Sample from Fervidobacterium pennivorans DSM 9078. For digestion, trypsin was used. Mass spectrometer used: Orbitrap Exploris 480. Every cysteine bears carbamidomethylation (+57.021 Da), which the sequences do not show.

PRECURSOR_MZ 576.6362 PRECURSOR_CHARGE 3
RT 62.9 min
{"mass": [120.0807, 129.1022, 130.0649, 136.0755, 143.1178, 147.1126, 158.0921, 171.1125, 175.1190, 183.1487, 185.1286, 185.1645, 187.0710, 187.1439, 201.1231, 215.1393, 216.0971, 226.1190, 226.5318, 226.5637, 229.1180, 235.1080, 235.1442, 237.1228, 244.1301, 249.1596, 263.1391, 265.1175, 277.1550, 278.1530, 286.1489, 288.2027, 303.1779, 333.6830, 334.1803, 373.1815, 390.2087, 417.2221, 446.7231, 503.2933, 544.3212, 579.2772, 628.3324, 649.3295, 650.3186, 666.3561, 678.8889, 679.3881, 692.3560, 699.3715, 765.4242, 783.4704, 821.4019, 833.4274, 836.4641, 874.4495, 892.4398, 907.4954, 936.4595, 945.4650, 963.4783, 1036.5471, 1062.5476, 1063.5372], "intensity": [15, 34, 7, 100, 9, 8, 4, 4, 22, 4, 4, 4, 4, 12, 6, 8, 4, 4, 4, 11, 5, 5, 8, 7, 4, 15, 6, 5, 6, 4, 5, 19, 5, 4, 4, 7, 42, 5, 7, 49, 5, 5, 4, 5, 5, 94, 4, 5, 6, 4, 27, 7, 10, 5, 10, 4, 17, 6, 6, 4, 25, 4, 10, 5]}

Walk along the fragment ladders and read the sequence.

The precursor has m/z 576.6362 and charge 3+, which gives a neutral mass of 1726.887 Da.

y-ion ladder, read starting at the C-terminus, from H2O plus a proton (19.018):
y1 175.1190: +156.1012 = R
y2 303.1779: +128.0589 = Q
y3 390.2087: +87.0308 = S
y4 503.2933: +113.0846 = L/I
y5 666.3561: +163.0628 = Y
y6 765.4242: +99.0681 = V
y7 836.4641: +71.0399 = A
y8 907.4954: +71.0313 = A
y9 1036.5471: +129.0517 = E
Going from the last y ion to the whole peptide (MH+): 691.35 = a gap (residues unknown)

In the b series, reading runs from the N-terminus and begins at a proton (1.007):
b2 265.1175: +264.1102 = tentatively T + Y, order unknown
b(n) 579.2772: +314.1597 = tentatively K + W, order unknown
b(n) 692.3560: +113.0788 = L/I
b(n) 821.4019: +129.0459 = E
b(n) 892.4398: +71.0379 = A
b(n) 963.4783: +71.0385 = A
b(n) 1062.5476: +99.0693 = V

Combined: [264.1102 Da][314.1597 Da]LEAAVYLSQR. These steps give only the mass of each gap. I and L are not distinguished.

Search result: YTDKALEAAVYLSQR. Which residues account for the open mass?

YT weighs 264.111, for the gap of 264.1102.
DKA weighs 314.159, for the gap of 314.1597.
The whole peptide comes to 1726.889 Da, against 1726.887 measured.

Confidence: high
Annotation:
ion	m/z
y1 +R	175.1190
y2 +Q	303.1779
y3 +S	390.2087
y4 +L	503.2933
y5 +Y	666.3561
y5 2+	333.6830
y6 +V	765.4242
y7 +A	836.4641
y8 +A	907.4954
y9 +E	1036.5471
b2 +YT	265.1175
b5 +DKA	579.2772
b6 +L	692.3560
b7 +E	821.4019
b8 +A	892.4398
b8 2+	446.7231
b9 +A	963.4783
b10 +V	1062.5476
y1-NH3	158.0921
y2-NH3	286.1489
y3-NH3	373.1815
y5-NH3	649.3295
b9-H2O	945.4650
a2	237.1228
int AV-CO	143.1178
int AV	171.1125
int AL	185.1286
int LS	201.1231
int SQ	216.0971
int VY-CO	235.1442
int DK	244.1301
int YL-CO	249.1596
int VY	263.1391
int YL	277.1550
Y immonium	136.0755